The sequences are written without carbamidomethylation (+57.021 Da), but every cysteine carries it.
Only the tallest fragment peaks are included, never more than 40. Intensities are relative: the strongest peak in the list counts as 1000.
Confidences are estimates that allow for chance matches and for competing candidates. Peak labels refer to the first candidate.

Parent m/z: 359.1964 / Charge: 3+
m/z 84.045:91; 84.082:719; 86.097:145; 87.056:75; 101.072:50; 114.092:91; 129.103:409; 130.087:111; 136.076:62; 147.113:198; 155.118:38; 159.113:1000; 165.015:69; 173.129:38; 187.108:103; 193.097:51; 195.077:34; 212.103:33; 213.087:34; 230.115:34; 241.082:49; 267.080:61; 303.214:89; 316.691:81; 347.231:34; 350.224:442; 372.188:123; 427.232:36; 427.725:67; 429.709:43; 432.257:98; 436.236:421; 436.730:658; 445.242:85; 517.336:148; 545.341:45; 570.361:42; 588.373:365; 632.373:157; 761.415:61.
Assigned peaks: 147.113 y(1) +K | 303.214 y(2) +R | 432.257 y(3) +E | 545.341 y(4) +L | 632.373 y(5) +S | 316.691 y(5)^2 | 129.103 y(1)-H2O | 130.087 y(1)-NH3 | 84.045 E-H2O immonium | 84.082 K-NH3 immonium | 86.097 L/I immonium | 87.056 N immonium
Potential peptides:
#1 DLTNSLERK [0.90]
Formula: C44H78N14O17 | Matched intensity: 34% | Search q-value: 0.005
Likely co-fragmented peptide: KAGLSLK/2 at m/z 358.74, with 347.231 y(3) | 517.336 y(5) | 570.361 b(6) | 588.373 y(6)

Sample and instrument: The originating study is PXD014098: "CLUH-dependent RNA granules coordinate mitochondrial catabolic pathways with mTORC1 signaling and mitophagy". Species sampled: Mus musculus. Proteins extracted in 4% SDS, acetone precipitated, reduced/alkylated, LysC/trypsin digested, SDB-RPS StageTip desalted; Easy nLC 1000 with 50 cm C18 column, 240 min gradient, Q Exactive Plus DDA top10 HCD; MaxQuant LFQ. Sample details: material: primary hepatocytes; genotype: liver-specific Cluh knockout. The protein sample was treated with trypsin for digestion. Precursors were fragmented using HCD.